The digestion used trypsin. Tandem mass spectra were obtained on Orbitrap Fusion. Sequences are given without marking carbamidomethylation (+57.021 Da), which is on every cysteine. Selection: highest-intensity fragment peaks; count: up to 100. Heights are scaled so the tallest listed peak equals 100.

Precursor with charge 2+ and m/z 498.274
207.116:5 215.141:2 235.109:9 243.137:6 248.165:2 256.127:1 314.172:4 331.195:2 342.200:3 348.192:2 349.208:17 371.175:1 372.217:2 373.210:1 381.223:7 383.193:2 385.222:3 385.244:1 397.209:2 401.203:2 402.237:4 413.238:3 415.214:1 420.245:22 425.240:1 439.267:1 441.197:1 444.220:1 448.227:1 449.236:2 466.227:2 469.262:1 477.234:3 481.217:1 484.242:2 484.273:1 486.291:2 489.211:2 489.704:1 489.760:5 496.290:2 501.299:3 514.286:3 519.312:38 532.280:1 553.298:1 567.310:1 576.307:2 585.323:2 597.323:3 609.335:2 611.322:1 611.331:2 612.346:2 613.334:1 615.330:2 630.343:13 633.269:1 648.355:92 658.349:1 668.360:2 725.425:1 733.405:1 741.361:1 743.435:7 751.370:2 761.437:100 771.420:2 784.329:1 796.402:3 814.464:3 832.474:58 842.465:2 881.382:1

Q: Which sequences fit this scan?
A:
#1 YAIEVATTK [high]

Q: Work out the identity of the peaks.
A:
mz,ion
207.116,a2
235.109,b2
248.165,y2
314.172,int AIE
331.195,y3-H2O
342.200,int IEV
348.192,b3
349.208,y3
372.217,y7-H2O^2
373.210,int VATT
381.223,y7^2
401.203,int EVAT
402.237,y4-H2O
413.238,int AIEV
420.245,y4
449.236,a4
477.234,b4
489.760,precursor-NH3^2
501.299,y5-H2O
519.312,y5
576.307,b5
630.343,y6-H2O
648.355,y6
743.435,y7-H2O
761.437,y7
814.464,y8-H2O
832.474,y8

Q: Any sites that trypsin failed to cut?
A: No missed cleavages.

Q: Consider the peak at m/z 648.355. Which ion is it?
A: The ion y6 accounts for m/z 648.355: the last 6 residues (EVATTK), charge 1+.

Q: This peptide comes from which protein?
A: L-glutamate gamma-semialdehyde dehydrogenase (SAMN02927916_4448, A0ABY0M3I8, Flavobacterium anhuiense), residues 466 to 474.